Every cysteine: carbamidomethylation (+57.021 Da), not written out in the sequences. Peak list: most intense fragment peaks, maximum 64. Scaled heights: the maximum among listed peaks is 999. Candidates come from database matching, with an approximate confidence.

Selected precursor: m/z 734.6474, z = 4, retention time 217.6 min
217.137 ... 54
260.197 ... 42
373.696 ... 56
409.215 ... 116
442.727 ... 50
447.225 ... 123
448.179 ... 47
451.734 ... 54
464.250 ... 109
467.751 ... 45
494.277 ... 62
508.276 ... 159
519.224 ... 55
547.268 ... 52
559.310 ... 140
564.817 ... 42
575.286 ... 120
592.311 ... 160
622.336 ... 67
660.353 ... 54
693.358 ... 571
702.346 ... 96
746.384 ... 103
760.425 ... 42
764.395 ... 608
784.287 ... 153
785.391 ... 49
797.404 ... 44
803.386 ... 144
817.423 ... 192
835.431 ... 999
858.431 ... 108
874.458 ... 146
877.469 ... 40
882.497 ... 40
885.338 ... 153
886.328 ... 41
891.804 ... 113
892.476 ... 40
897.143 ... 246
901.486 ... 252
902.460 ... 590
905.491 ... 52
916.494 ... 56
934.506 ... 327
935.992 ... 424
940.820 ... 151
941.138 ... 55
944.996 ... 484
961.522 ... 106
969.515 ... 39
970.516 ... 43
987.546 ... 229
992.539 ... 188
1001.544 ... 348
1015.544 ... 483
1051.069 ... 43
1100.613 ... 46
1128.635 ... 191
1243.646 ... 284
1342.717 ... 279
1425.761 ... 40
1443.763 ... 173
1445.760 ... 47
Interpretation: TSDRLETVILDVTKTESIVAATQW[+31.9898]VK
P(correct): 0.90
Mods: dioxidation on W24
Calculated monoisotopic mass: 2934.5550 Da
Explained intensity: 80%
Precursor neutral mass: 2934.560 Da
Residues whose order the peaks leave open: T1-S2, D3-E6, K14-E16, W24-K26
Peak assignments:
* 464.25 = y3
* 592.31 = y4
* 693.36 = y5
* 764.40 = y6
* 835.43 = y7
* 934.51 = y8
* 467.75 = y8++
* 916.49 = y24+++
* 702.35 = b6
* 803.39 = b7
* 902.46 = b8
* 451.73 = b8++
* 1015.54 = b9
* 508.28 = b9++
* 1128.64 = b10
* 564.82 = b10++
* 1243.65 = b11
* 622.34 = b11++
* 1342.72 = b12
* 1443.76 = b13
* 901.49 = b16++
* 945.00 = b17++
* 1001.54 = b18++
* 1051.07 = b19++
* 447.23 = y3-NH3
* 575.29 = y4-NH3
* 746.38 = y6-H2O
* 373.70 = y6-H2O++
* 817.42 = y7-H2O
* 409.22 = y7-H2O++
* 785.39 = b7-H2O
* 442.73 = b8-H2O++
* 1425.76 = b13-H2O
* 892.48 = b16-H2O++
* 935.99 = b17-H2O++
* 992.54 = b18-H2O++
* 987.55 = a9
* 519.22 = internal-ATQW[+31.9898]

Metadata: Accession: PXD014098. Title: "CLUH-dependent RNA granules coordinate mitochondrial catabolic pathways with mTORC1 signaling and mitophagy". Taxonomy: Mus musculus. Sample details: material: primary hepatocytes; genotype: liver-specific Cluh knockout. The protease used was trypsin. Instrument: Q Exactive, HCD.